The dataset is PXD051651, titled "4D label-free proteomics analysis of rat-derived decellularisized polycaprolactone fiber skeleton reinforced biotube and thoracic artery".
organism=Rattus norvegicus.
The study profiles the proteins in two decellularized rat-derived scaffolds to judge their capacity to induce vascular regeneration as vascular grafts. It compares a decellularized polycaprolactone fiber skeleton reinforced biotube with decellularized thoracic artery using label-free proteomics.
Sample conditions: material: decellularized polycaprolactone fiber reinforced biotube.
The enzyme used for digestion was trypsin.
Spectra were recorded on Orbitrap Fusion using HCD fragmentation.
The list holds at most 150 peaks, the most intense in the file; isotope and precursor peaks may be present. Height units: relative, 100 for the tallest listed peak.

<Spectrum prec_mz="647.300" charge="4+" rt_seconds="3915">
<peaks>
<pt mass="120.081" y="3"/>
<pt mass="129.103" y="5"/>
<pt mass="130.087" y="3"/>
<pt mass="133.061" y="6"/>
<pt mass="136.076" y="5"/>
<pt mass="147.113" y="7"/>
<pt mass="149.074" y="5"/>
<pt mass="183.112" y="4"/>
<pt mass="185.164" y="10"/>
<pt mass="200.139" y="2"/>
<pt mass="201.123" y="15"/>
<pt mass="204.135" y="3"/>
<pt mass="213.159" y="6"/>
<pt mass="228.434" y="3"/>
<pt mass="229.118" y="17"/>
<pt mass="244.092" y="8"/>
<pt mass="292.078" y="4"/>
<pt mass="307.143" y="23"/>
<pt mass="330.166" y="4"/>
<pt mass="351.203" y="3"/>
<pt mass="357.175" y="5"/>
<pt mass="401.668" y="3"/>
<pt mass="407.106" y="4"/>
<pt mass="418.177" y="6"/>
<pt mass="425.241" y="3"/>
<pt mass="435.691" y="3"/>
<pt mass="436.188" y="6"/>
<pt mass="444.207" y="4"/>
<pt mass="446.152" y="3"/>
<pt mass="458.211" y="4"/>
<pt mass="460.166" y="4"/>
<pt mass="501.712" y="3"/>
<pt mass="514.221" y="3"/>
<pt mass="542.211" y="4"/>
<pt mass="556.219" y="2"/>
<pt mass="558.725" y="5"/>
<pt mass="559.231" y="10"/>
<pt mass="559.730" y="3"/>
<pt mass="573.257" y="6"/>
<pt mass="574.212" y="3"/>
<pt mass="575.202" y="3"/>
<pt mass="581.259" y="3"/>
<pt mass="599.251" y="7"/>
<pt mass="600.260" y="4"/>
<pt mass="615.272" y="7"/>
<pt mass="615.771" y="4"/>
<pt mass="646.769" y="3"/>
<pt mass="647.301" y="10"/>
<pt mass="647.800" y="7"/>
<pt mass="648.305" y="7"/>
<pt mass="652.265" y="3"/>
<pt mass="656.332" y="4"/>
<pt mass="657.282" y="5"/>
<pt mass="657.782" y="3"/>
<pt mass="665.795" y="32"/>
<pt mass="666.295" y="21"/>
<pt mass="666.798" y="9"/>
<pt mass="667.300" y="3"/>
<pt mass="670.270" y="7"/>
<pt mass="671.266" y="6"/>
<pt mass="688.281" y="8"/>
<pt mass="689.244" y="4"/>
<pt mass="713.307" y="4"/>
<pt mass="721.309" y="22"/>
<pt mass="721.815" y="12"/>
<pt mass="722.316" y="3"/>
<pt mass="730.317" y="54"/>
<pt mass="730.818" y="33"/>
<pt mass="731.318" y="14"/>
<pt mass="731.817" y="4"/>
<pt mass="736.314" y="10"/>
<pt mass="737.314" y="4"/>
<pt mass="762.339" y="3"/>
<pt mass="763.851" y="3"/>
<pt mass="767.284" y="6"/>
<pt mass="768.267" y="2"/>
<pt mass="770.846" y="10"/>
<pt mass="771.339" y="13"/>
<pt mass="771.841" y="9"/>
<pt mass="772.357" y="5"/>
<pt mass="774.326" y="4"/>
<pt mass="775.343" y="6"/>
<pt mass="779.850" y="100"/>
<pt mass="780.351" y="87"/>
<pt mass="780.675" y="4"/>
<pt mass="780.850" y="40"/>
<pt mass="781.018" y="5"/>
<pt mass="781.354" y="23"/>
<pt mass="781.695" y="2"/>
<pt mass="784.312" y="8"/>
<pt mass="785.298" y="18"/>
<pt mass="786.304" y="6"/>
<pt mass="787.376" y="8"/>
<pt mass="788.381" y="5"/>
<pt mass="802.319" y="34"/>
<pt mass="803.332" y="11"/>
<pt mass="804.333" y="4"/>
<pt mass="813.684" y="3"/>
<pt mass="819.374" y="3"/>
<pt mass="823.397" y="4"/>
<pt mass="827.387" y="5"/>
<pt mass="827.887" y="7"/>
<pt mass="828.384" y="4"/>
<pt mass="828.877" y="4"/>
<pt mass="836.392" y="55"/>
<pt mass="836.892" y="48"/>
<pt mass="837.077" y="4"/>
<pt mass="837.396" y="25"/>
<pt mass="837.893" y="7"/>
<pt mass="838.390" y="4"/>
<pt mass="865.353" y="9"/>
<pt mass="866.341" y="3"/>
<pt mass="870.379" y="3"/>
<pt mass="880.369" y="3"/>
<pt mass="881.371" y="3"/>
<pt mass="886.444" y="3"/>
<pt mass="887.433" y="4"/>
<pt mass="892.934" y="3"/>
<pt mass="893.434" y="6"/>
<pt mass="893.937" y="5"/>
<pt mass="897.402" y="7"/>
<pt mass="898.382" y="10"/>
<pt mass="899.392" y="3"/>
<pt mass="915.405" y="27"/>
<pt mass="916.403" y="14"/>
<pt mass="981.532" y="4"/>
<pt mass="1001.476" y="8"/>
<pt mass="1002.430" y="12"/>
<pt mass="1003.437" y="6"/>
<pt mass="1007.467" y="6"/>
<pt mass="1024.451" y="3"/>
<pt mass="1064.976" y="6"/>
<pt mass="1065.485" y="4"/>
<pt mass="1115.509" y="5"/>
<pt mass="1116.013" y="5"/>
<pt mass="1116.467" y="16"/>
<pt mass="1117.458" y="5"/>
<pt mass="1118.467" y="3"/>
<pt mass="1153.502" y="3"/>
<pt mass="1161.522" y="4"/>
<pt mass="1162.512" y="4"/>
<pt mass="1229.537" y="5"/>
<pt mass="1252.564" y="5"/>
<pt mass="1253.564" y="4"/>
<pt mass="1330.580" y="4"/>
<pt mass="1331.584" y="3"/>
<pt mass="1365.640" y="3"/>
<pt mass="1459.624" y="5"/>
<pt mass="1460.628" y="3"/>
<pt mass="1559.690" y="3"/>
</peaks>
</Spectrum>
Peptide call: IDQTDDNIIVETLNHEHYEC(cam)K - 99%
Monoisotopic mass: 2585.1704 Da; Backbone bonds with an ion: 19 of 20; Protein match: Amine oxidase [flavin-containing] A (Maoa, P21396); Protein's organism: Rattus norvegicus; Cleavage: one end was not made by the enzyme; Residues whose order the peaks leave open: I1-D2
Peak annotations:
147.113: y(1)
307.143: y(2)
436.188: y(3)
599.251: y(4)
736.314: y(5)
865.353: y(6)
501.712: y(7)++
1116.467: y(8)
558.725: y(8)++
1229.537: y(9)
615.272: y(9)++
1330.580: y(10)
665.795: y(10)++
444.207: y(10)+++
1459.624: y(11)
730.317: y(11)++
779.850: y(12)++
836.392: y(13)++
892.934: y(14)++
1007.467: y(16)++
1064.976: y(17)++
1115.509: y(18)++
229.118: b(2)
357.175: b(3)
573.257: b(5)
688.281: b(6)
802.319: b(7)
915.405: b(8)
129.103: y(1)-H2O
130.087: y(1)-NH3
418.177: y(3)-H2O
657.282: y(10)-NH3++
721.309: y(11)-H2O++
770.846: y(12)-H2O++
771.339: y(12)-NH3++
827.387: y(13)-H2O++
827.887: y(13)-NH3++
556.219: b(5)-NH3
670.270: b(6)-H2O
784.312: b(7)-H2O
785.298: b(7)-NH3
897.402: b(8)-H2O
898.382: b(8)-NH3
201.123: a(2)
774.326: a(7)
647.301: precursor++++
185.164: int. IV-CO
213.159: int. IV
244.092: int. DQ
330.166: int. VET
446.152: int. TDDN
460.166: int. DQTD
136.076: immonium Y
615.771: y(9)++ 13C
657.782: y(10)-NH3++ 13C
666.295: y(10)++ 13C
666.798: y(10)++ 13C2
667.300: y(10)++ 13C3
721.815: y(11)-H2O++ 13C
722.316: y(11)-H2O++ 13C2
730.818: y(11)++ 13C
731.318: y(11)++ 13C2
731.817: y(11)++ 13C3
737.314: y(5) 13C
771.841: y(12)-NH3++ 13C
780.351: y(12)++ 13C
780.850: y(12)++ 13C2
781.354: y(12)++ 13C3
786.304: b(7)-NH3 13C
828.384: y(13)-NH3++ 13C
836.892: y(13)++ 13C
837.396: y(13)++ 13C2
837.893: y(13)++ 13C3
893.434: y(14)++ 13C
893.937: y(14)++ 13C2
899.392: b(8)-NH3 13C
916.403: b(8) 13C
1065.485: y(17)++ 13C
1116.013: y(18)++ 13C
1331.584: y(10) 13C
1460.628: y(11) 13C